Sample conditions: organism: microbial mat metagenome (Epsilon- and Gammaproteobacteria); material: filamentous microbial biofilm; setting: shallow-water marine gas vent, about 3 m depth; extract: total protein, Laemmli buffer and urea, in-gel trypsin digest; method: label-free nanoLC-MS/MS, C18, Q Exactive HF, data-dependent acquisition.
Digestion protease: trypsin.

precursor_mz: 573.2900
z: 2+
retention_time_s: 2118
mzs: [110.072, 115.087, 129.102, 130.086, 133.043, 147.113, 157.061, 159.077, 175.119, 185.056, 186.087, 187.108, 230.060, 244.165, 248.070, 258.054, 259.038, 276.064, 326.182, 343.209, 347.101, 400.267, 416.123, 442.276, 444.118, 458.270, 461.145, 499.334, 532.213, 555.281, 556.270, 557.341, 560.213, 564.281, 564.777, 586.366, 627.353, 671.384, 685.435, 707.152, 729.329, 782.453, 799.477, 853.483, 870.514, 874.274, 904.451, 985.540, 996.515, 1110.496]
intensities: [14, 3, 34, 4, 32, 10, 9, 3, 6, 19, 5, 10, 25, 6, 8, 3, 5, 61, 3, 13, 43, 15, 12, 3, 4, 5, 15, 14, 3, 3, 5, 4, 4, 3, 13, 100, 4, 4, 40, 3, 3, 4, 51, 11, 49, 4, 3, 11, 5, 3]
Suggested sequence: C(+57.02)DANVSVRPK
Certainty: confident, 99%
PTMs: carbamidomethylation on C1
Elemental formula: C46H80N16O16S
Monoisotopic mass: 1144.5659 Da
Mass error: -0.4 ppm
Share of listed intensity explained: 79%
Backbone bonds with an ion: 9 of 9
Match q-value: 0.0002
Neutral mass: 1144.565 Da
Annotation: 147.113 y1 | 244.165 y2 | 400.267 y3 | 499.334 y4 | 586.366 y5 | 685.435 y6 | 799.477 y7 | 870.514 y8 | 985.540 y9 | 276.064 b2 | 347.101 b3 | 461.145 b4 | 560.213 b5 | 129.102 y1-H2O | 130.086 y1-NH3 | 782.453 y7-NH3 | 853.483 y8-NH3 | 258.054 b2-H2O | 444.118 b4-NH3 | 133.043 a1 | 248.070 a2 | 564.281 precursor-H2O++ | 564.777 precursor-NH3++ | 186.087 internal AN | 187.108 internal VS | 343.209 internal SVR | 442.276 internal VSVR